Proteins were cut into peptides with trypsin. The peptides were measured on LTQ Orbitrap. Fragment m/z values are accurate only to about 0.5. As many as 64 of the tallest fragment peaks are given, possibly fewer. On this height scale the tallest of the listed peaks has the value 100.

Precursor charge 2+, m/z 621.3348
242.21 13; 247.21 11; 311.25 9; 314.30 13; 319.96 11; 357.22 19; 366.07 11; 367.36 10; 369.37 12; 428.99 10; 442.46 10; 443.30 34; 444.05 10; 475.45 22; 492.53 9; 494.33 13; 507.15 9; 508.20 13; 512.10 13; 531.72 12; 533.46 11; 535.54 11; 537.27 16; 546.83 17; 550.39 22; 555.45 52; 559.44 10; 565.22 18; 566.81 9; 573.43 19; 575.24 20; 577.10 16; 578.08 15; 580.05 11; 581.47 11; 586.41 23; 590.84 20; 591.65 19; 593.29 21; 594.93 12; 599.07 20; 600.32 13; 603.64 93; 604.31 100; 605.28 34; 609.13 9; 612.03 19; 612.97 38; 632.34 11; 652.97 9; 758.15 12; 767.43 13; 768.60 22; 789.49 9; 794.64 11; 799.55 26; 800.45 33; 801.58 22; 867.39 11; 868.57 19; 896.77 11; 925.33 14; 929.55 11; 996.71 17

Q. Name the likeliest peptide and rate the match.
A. LQSFPGHTGAVK
Conf.: confident

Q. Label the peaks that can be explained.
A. {"b2": 242.21, "b3-18": 311.25, "y5": 475.45, "b5-18": 555.45, "b5": 573.43, "b7": 767.43, "b8": 868.57}

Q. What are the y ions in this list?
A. y5.

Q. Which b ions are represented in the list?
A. b2, b5, b7 and b8.

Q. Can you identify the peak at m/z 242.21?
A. m/z 242.21 is b2: the first 2 residues (LQ), charge 1+.

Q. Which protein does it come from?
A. WD repeat-containing protein 81 (Wdr81, Q5ND34), residues 1634 to 1645.